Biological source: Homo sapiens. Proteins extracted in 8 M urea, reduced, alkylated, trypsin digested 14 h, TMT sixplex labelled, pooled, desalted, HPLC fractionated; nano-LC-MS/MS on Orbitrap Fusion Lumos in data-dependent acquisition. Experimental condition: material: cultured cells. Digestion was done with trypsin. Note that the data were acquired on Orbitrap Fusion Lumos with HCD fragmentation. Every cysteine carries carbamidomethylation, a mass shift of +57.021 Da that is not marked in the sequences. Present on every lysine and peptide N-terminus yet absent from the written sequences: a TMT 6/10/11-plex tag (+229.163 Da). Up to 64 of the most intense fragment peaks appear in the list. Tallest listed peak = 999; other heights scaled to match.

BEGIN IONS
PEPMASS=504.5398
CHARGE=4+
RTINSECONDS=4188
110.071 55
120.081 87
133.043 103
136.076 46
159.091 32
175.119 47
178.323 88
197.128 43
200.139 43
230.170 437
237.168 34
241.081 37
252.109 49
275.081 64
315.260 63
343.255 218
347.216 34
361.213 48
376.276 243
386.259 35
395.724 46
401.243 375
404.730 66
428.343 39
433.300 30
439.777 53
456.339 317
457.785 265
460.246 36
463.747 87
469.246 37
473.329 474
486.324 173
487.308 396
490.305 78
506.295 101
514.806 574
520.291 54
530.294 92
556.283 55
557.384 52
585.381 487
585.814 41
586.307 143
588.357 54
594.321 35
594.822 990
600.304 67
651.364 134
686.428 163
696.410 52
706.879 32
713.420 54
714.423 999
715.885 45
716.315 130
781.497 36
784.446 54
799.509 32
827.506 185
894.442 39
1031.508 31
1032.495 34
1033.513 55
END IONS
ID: LLEEICNLGRDPK, probability 0.99
Modified residues: only the fixed ones
Chemical formula: C82[13C]8H153N21[15N]2O26S
Calculated mass: 2014.1287 Da
Matched intensity: 74%
Cleavages seen: 11 of 12
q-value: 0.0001
Stretches of unproven order: G9-R10
Matched peaks:
376.276: y1
473.329: y2
237.168: y2++
588.357: y3
401.243: y5++
457.785: y6++
514.806: y7++
594.822: y8++
651.364: y9++
715.885: y10++
343.255: b1
456.339: b2
585.381: b3
714.423: b4
827.506: b5
784.446: y5-NH3
506.295: y7-NH3++
585.814: y8-H2O++
586.307: y8-NH3++
706.879: y10-H2O++
696.410: b4-H2O
315.260: a1
428.343: a2
557.384: a3
686.428: a4
799.509: a5
275.081: internal CN
133.043: Imm-C(cam)
230.170: tag ion